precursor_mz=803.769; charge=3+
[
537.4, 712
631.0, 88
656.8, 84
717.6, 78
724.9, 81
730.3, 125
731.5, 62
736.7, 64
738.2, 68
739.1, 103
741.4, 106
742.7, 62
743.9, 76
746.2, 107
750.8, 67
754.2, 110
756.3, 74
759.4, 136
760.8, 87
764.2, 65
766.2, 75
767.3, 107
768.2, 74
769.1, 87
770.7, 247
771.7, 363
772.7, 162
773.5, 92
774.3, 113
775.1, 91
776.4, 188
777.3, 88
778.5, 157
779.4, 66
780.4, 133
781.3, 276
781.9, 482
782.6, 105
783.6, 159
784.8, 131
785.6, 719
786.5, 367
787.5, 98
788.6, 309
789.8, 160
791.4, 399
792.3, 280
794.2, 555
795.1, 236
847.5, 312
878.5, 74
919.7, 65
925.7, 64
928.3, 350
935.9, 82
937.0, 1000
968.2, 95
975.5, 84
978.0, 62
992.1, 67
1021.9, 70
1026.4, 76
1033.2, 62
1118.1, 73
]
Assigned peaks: [(537.4, "y5"), (766.2, "b7"), (780.4, "y21^3+"), (781.9, "b14^2+"), (847.5, "y8"), (937.0, "b17^2+"), (975.5, "y9"), (1118.1, "b21^2+")]
Ranked matches:
1) APNHFQAVNLLTQQPNVPPPAR - 90%
PTMs: none | Bond coverage: 6 of 21 | Residues whose order the peaks leave open: P2-A7, V8-Q13, P15-V17, P18-A21

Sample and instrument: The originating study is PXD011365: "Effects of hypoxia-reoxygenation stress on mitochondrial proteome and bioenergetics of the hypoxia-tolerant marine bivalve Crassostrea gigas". The sample was obtained from Magallana gigas. Sample conditions: material: gill mitochondria. The digesting enzyme was trypsin. Fragmentation was done with CID. Fragment masses are of low resolution, good to about 0.5 m/z.